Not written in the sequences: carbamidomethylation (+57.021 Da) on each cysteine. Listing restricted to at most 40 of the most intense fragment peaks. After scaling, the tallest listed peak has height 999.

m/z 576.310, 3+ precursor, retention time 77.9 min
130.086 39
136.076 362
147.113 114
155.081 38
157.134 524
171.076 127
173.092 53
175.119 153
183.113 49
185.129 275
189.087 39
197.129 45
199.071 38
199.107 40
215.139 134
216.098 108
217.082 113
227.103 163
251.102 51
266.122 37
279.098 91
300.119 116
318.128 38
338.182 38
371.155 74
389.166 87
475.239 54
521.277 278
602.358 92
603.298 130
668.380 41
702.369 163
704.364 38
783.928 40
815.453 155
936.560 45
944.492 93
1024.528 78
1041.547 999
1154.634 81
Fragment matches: 175.119 y1 +R; 338.182 y2 +Y; 475.239 y3 +H; 603.298 y4 +Q; 702.369 y5 +V; 815.453 y6 +I; 944.492 y7 +E; 1041.547 y8 +P; 521.277 y8^2; 1154.634 y9 +I; 185.129 b2 +AL; 1024.528 y8-17; 157.134 a2; 155.081 int AT-18; 171.076 int TS-18; 173.092 int AT; 189.087 int TS; 199.071 int SE-18; 199.107 int PE-28; 217.082 int SE; 227.103 int PE; 300.119 int TSE-18; 318.128 int TSE; 389.166 int ATSE; 136.076 imm. Y
Candidates:
1) ALATSEIPEIVQHYR | almost certain
Modifications: none
Elemental formula: C77H123N21O24
Theoretical neutral mass: 1725.9050 Da
Matched intensity: 81%
Bonds covered: 10 of 14
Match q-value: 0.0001
From protein: 12-oxophytodienoate reductase 3 (KK1_004126, A0A151SSS6)
Position in protein: 154-168
Protein's organism: Cajanus cajan
Neutral mass: 1725.908 Da

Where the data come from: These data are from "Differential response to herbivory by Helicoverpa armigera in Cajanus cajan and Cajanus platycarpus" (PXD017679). The sample material stems from Cajanus cajan. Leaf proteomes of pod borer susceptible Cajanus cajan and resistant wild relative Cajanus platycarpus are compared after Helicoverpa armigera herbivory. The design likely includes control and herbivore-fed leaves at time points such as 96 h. The sample: material: leaf. Proteolysis: trypsin. Analysis was carried out on Q Exactive HF.